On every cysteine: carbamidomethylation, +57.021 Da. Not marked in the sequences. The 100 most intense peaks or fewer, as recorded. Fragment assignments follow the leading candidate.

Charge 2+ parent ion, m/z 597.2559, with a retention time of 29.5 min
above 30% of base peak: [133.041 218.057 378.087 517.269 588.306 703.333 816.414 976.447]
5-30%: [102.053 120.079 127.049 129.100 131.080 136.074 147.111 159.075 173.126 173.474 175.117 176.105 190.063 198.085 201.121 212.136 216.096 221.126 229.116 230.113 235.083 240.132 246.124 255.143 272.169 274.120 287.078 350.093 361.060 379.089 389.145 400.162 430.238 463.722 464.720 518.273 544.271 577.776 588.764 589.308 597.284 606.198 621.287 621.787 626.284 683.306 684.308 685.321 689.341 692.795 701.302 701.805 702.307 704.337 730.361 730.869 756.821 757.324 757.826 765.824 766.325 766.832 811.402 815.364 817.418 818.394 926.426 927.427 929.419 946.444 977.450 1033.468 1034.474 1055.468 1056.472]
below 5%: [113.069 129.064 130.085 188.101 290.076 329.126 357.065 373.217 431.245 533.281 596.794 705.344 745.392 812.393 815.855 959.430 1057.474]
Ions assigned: 175.117 = y1 | 272.169 = y2 | 373.217 = y3 | 430.238 = y4 | 517.269 = y5 | 588.306 = y6 | 703.333 = y7 | 816.414 = y8 | 976.447 = y9 | 1033.468 = y10 | 218.057 = b2 | 378.087 = b3 | 606.198 = b5 | 255.143 = y2-NH3 | 685.321 = y7-H2O | 959.430 = y9-NH3 | 133.041 = a1 | 190.063 = a2 | 350.093 = a3 | 198.085 = int ASG-H2O | 201.121 = int LD-CO | 216.096 = int ASG | 229.116 = int LD | 246.124 = int CL-CO | 274.120 = int CL | 389.145 = int CLD | 379.089 = b3 iso1 | 431.245 = y4 iso1 | 518.273 = y5 iso1 | 589.308 = y6 iso1 | 704.337 = y7 iso1 | 705.344 = y7 iso2 | 817.418 = y8 iso1 | 977.450 = y9 iso1 | 1034.474 = y10 iso1
Ranked matches:
  CGCLDASGTPR, 0.99
PTMs: only the fixed ones
Formula: C45H76N16O18S2
Monoisotopic mass: 1192.4965 Da
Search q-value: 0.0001
Protein match: Mucin-2 (H4Q32_018639, A0ABQ8LCS0)
Probably mixed in: GTVECSVEDKGNSSYR/3 at m/z 596.60, with 159.075 = b2 | 626.284 = y5 | 683.306 = y6 | 811.402 = y7 | 926.426 = y8 | 1055.468 = y9

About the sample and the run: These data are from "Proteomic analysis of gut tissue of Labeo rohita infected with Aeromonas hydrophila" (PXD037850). The biological material was derived from Labeo rohita. The sample: material: intestine tissue; treatment: vehicle (PBS injection); time: 48 hours post infection. Digestion enzyme: trypsin. Acquisition: HCD on Orbitrap Fusion.